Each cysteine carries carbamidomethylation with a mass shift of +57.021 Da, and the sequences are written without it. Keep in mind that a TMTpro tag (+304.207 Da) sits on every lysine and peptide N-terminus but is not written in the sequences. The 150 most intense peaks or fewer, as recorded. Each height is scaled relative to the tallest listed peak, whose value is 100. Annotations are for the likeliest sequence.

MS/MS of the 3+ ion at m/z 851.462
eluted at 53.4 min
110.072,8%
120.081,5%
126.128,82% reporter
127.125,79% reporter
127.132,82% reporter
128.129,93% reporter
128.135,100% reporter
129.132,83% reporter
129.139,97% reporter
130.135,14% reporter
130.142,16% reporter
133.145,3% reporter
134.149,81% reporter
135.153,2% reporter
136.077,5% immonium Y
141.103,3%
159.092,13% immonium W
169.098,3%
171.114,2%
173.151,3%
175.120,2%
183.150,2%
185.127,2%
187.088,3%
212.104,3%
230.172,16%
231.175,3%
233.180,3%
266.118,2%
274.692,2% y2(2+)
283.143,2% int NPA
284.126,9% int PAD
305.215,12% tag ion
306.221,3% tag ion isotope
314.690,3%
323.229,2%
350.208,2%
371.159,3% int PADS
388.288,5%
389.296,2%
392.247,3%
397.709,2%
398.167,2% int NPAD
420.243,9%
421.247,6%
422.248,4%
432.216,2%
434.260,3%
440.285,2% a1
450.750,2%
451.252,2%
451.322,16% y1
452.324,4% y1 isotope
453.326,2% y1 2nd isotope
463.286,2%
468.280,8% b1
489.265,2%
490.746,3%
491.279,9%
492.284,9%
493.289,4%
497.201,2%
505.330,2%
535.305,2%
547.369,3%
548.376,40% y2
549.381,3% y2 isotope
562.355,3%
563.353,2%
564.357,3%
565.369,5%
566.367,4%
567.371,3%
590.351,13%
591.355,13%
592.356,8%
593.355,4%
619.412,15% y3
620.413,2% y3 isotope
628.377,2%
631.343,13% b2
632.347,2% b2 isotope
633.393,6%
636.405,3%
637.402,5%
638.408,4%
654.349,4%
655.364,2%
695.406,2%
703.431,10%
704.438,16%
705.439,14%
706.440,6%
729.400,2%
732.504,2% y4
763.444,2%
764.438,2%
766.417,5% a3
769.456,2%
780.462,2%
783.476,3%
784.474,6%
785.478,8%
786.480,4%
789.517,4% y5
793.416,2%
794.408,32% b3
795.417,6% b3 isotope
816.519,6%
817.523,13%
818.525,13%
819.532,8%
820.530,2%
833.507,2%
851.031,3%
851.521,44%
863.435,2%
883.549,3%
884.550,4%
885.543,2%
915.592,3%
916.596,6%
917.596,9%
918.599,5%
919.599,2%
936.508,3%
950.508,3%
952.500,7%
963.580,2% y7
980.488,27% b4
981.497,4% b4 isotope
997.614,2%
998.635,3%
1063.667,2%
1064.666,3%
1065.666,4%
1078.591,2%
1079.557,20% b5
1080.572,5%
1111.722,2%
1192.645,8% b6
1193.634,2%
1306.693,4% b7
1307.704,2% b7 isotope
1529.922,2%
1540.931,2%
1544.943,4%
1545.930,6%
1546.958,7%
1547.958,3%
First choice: YYYWVINPADSSGIAPK - 0.99
Modified residues: only the fixed ones; Calculated monoisotopic mass: 2551.3608 Da; Bond coverage: 13 of 16; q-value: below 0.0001; From protein: Neurobeachin (Nbea, Q9EPN1); Organism: Mus musculus; Precursor neutral mass: 2551.364 Da

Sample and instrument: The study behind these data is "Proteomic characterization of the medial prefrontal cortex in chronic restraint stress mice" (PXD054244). Sample source (organism): Mus musculus. Experimental condition: material: medial prefrontal cortex. Cleavage enzyme: trypsin. The measurements were made on Orbitrap Fusion Lumos.